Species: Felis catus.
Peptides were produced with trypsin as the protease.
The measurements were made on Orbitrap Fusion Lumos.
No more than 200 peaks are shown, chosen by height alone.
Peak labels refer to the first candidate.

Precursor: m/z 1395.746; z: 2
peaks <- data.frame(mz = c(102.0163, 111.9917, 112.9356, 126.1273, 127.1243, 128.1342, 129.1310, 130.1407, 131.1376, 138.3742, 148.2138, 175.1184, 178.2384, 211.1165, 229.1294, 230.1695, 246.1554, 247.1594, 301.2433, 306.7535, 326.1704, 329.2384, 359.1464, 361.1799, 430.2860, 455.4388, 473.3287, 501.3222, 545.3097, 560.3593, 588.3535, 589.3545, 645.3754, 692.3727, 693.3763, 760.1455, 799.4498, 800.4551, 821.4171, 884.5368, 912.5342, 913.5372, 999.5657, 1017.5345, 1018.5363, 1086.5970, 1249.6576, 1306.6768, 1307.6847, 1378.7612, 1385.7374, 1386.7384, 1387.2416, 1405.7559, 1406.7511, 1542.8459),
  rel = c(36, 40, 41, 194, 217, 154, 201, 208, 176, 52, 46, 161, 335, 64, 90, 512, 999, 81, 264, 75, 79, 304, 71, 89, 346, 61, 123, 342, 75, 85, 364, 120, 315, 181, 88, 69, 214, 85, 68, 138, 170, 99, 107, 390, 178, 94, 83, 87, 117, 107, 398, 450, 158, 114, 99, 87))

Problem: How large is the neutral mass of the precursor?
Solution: A neutral mass of 2789.477 Da follows from (m/z − 1.00728) × 2.

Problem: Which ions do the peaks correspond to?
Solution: 246.1554 y(2); 230.1695 tag ion; 1386.7384 precursor-H2O²⁺; 1385.7374 y(13); 1017.5345 y(9); 588.3535 b(4); 430.2860 b(2); 501.3222 b(3); 645.3754 b(5); 329.2384 b(1); 301.2433 a(1); 127.1243 reporter ion; 799.4498 b(7); 130.1407 reporter ion; 129.1310 reporter ion; 126.1273 reporter ion; 692.3727 y(6); 1018.5363 y(9) iso1; 131.1376 reporter ion; 912.5342 b(8); 175.1184 y(1); 1387.2416 precursor-H2O²⁺ iso1; 128.1342 reporter ion; 884.5368 a(8); 473.3287 a(3); 589.3545 b(4) iso1; 1307.6847 b(12) iso1; 1405.7559 b(13); 999.5657 b(9); 1406.7511 b(13) iso1; 913.5372 b(8) iso1; 1086.5970 b(10); 229.1294 y(2)-NH3; 361.1799 y(3); 693.3763 y(6) iso1; 1306.6768 b(12); 560.3593 a(4); 800.4551 b(7) iso1; 1249.6576 b(11); 247.1594 y(2) iso1; 326.1704 internal-PVE; 821.4171 y(7)

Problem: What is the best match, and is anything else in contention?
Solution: {"[+229.1629]-VTASGPGLSSYGVPASLPVEFAIDAR": "very strong"}

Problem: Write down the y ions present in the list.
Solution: y1, y2, y3, y6, y7, y9 and y13.